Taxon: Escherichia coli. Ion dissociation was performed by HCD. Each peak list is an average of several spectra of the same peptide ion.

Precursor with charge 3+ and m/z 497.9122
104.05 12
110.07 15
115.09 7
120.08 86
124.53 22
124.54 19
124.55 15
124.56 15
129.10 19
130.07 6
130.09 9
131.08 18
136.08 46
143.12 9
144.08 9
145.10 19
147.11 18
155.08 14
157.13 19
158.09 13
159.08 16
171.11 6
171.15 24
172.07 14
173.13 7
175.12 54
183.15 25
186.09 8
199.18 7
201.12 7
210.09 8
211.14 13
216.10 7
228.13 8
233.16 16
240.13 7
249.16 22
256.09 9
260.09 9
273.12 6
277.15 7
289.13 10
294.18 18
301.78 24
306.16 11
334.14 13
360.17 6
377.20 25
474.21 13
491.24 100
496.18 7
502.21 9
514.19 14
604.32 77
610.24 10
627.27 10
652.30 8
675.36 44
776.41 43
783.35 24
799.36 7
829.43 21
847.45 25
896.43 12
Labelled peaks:
* 175.12 = y1 +R
* 306.16 = y2 +M
* 377.20 = y3 +A
* 491.24 = y4 +N
* 604.32 = y5 +I
* 675.36 = y6 +A
* 776.41 = y7 +T
* 847.45 = y8 +A
* 172.07 = b2 +NG
* 273.12 = b3 +T
* 158.09 = y1-NH3
* 289.13 = y2-NH3
* 360.17 = y3-NH3
* 474.21 = y4-NH3
* 829.43 = y8-H2O
* 256.09 = b3-NH3
* 514.19 = b6-H2O
* 627.27 = b7-H2O
* 799.36 = b9-H2O
* 144.08 = a2
* 131.08 = GT-CO internal
* 159.08 = GT internal
* 173.13 = SL-CO internal
* 186.09 = NA internal
* 201.12 = SL internal
* 228.13 = IN internal
* 260.09 = DGS internal
* 104.05 = M immonium
Call: NGTDGSLATAINAMR (0.99)
Modifications: none
Chemical formula: C59H102N20O23S
Calculated monoisotopic mass: 1490.7147 Da
Matched intensity: 50%
Protein match: Phospho-2-dehydro-3-deoxyheptonate aldolase, Tyr-sensitive (aroF, P00888)
Residues: 188-202
Residues whose order the peaks leave open: N1-G2, D4-L7